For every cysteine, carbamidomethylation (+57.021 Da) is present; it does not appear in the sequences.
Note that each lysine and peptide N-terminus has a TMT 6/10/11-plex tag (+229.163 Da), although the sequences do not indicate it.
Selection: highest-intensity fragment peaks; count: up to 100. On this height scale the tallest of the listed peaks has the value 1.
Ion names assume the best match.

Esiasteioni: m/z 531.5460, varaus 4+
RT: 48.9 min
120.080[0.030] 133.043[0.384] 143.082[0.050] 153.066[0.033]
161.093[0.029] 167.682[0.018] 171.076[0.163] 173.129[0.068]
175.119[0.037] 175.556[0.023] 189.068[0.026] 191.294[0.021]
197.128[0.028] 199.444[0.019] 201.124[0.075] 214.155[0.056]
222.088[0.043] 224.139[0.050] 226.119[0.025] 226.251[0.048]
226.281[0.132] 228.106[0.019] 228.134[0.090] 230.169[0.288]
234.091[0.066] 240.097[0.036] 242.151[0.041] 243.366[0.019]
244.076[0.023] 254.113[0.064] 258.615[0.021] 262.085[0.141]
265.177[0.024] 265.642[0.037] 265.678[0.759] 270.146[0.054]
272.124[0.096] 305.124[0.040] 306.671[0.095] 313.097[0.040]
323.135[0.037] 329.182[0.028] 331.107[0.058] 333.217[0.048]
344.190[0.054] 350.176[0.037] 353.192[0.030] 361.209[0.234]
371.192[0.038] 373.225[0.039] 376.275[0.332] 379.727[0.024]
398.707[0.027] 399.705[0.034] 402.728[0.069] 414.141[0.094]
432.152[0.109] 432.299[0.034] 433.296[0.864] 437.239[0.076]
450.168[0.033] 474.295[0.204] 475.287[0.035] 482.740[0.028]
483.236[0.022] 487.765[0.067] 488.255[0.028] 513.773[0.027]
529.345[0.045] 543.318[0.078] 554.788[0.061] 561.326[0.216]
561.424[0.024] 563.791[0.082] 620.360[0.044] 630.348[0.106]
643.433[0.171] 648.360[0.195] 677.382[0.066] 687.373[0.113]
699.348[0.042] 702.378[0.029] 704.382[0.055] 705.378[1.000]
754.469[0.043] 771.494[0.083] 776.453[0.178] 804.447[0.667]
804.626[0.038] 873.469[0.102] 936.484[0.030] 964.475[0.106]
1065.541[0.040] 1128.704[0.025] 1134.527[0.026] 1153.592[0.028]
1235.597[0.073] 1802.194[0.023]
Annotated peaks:
- 376.275: y1+ +K
- 433.296: y2+ +G
- 265.678: y3++ +P
- 643.433: y4+ +L
- 771.494: y5+ +Q
- 361.209: b1+ +M
- 474.295: b2+ +L
- 561.326: b3+ +S
- 648.360: b4+ +S
- 705.378: b5+ +G
- 804.447: b6+ +V
- 964.475: b7+ +C
- 754.469: y5-NH3+
- 873.469: y15-NH3++
- 543.318: b3-H2O+
- 630.348: b4-H2O+
- 687.373: b5-H2O+
- 1235.597: b10-H2O+
- 333.217: a1+
- 620.360: a4+
- 677.382: a5+
- 776.453: a6+
- 936.484: a7+
- 173.129: int LS-CO
- 201.124: int LS
- 214.155: int QL-CO
- 228.134: int VQ
- 234.091: int CT-CO
- 242.151: int QL
- 244.076: int CT-H2O
- 262.085: int CT
- 329.182: int TVQ
- 133.043: immonium C(cam)
- 230.169: cleaved tag
Proposed sequence: MLSSGVCTSTVQLPGK - very strong, 99%
Theoretical neutral mass: 2122.1532 Da
Error: +0.8 ppm
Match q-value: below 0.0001
Protein match: Retinol dehydrogenase 11 (RDH11, Q8TC12)
Location: 27-42
Protein's organism: Homo sapiens
Precursor neutral mass: 2122.155 Da
Order not shown by the fragments: T8-V11

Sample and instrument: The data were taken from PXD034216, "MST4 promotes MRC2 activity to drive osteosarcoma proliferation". Sample organism: Homo sapiens. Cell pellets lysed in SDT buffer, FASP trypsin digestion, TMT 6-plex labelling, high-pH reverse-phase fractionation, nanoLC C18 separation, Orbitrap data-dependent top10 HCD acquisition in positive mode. Sample details: strain: SaOS-2; material: osteosarcoma cells; tmt mix: MST4 overexpression and empty vector control, three replicates each. The protein sample was treated with trypsin for digestion. Fragmentation by HCD; spectra measured on Orbitrap Fusion.